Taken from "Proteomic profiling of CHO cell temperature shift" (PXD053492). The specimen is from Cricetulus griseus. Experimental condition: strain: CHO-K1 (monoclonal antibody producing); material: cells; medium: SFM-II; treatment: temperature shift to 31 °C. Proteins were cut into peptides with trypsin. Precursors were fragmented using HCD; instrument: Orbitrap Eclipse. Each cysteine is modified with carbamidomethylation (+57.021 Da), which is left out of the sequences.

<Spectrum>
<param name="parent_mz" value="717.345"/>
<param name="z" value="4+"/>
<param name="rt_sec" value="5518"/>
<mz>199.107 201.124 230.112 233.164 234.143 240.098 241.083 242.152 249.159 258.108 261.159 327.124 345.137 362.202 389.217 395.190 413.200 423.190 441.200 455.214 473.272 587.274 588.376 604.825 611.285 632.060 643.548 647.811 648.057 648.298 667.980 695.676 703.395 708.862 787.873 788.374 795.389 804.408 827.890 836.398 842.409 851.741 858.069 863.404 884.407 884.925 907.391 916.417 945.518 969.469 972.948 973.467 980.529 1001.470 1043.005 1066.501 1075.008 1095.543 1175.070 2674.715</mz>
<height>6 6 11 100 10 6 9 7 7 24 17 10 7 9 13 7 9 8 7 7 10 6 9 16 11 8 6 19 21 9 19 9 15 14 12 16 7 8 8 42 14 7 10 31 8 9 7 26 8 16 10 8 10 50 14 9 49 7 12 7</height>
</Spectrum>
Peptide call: FIQESIFGICPHM[+15.9949]TEDNKDLIQSK
Match probability: 99%
Modified residues: oxidation on M13
Share of listed intensity explained: 63%
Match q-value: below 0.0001
Order not shown by the fragments: F1-I2, S5-I6, H12-D16, N17-K18, S23-K24
Explained peaks:
201.124,int SI
230.112,int QE-CO
233.164,a2
234.143,y2
240.098,int QE-H2O
258.108,int QE
261.159,b2
345.137,int QES
362.202,y3
389.217,b3
473.272,y8++
587.274,b5-H2O
588.376,y5
611.285,y15+++
667.980,y17+++
703.395,y6
787.873,y13++
788.374,y13++ M+1
827.890,y14-NH3++
836.398,y14++
916.417,y15++
945.518,y8
969.469,y17-CH4SO++
972.948,y16++
1001.470,y17++
1043.005,y18-CH4SO++
1066.501,y18-NH3++
1075.008,y18++
1175.070,y20++